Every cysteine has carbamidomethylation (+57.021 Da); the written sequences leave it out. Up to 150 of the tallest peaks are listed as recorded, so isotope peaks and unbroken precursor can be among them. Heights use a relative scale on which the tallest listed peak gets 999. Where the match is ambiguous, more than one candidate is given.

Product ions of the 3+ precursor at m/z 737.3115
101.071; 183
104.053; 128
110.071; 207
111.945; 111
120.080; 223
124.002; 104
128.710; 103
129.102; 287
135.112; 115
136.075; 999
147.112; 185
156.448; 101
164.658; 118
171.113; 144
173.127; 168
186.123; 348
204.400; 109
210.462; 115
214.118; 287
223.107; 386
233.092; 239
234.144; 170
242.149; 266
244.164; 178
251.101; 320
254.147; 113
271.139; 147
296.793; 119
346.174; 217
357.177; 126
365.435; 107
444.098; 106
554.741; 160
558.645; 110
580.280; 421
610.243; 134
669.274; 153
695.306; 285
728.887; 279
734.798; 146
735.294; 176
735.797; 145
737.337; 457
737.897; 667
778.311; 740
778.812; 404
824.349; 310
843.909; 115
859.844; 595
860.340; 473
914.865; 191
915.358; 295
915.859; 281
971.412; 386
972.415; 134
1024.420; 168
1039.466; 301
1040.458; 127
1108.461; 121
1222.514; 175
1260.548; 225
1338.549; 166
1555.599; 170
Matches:
1. YTVQYSMDGGHFEDYQGGR | high
Formula: C96H132N26O33S; Mass error: -2.0 ppm; Explained intensity: 57%; Order taken from the database: Y1-Q4, Y15-R19
Labelled peaks: imm Y (136.075); y14^2 (778.311); y15^2 (859.844); y15^2 isotope (860.340); y5 (580.280); y14^2 isotope (778.812); int YS-28 (223.107); y8 (971.412); int YS (251.101); y7 (824.349); y16-17^2 (915.358); y6 (695.306); y16-17^2 isotope (915.859); int YS-18 (233.092); imm F (120.080); b3-18 (346.174); imm H (110.071); y16-18^2 (914.865); imm Q (101.071); y13^2 isotope (735.294); y11 (1222.514); y14 (1555.599); y9^2 (554.741); y12^2 (669.274); y13^2 (734.798); y13^2 2nd isotope (735.797); y8 isotope (972.415); imm M (104.053)

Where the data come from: Material from Actinia fragacea was analysed. Conditions of this sample: extract: SDT buffer protein extract, trypsin digest. Proteins were subjected to digestion with trypsin. Data acquired on Q Exactive HF.